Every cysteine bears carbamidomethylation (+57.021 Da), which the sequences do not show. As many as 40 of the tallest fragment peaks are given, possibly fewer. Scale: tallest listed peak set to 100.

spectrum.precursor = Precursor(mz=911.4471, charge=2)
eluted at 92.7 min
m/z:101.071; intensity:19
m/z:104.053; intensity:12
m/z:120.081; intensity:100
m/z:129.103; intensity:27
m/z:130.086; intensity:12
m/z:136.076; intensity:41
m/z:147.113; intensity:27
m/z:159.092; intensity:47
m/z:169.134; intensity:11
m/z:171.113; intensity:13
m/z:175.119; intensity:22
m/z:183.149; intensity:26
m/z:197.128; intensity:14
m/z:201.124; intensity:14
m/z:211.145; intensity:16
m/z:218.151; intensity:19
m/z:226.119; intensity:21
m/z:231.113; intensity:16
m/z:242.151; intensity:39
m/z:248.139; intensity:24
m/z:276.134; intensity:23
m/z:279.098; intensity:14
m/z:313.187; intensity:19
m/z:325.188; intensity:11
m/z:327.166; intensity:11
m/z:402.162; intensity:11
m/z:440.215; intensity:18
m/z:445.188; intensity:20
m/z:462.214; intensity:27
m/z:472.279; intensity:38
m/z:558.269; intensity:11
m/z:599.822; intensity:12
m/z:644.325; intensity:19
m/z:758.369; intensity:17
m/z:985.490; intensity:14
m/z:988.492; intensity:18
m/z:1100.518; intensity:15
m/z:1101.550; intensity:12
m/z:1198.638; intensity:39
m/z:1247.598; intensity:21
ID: QFWIFDVQNPDDVAK
Chance of being right: 0.99
Mods: none | Elemental formula: C85H120N20O25 | Cleavages seen: 9 of 14 | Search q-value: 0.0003 | Source protein: Platelet glycoprotein 4 (Cd36, Q08857) | Location: 64-78 | Organism: Mus musculus | Measured neutral mass: 1820.880 Da | Order not fixed by the main ion series: Q1-F2, V7-Q8, P10-V13
Annotated peaks: 101.071 (a1+); 120.081 (F immonium); 129.103 (y1-H2O+); 130.086 (y1-NH3+); 147.113 (y1+); 159.092 (W immonium); 171.113 (int VA); 201.124 (y2-NH3+); 218.151 (y2+); 248.139 (a2+); 276.134 (b2+); 445.188 (b3-NH3+); 462.214 (b3+); 558.269 (b4-NH3+); 644.325 (y6+); 758.369 (y7+); 985.490 (y9+); 1100.518 (y10+); 1247.598 (y11+)

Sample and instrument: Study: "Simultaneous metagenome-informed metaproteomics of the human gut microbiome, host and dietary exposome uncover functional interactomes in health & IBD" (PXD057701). The study covers Homo sapiens and Mus musculus. Metagenome-informed metaproteomics of stool and mucosa was used to profile host, dietary and microbial proteins together in mice and humans under colonization, diet changes, antibiotic perturbation and inflammation. These runs are mouse stool samples taken at different days of an antibiotic (ampicillin) perturbation. Peptides were generated by digestion with trypsin. The data were collected using HCD fragmentation.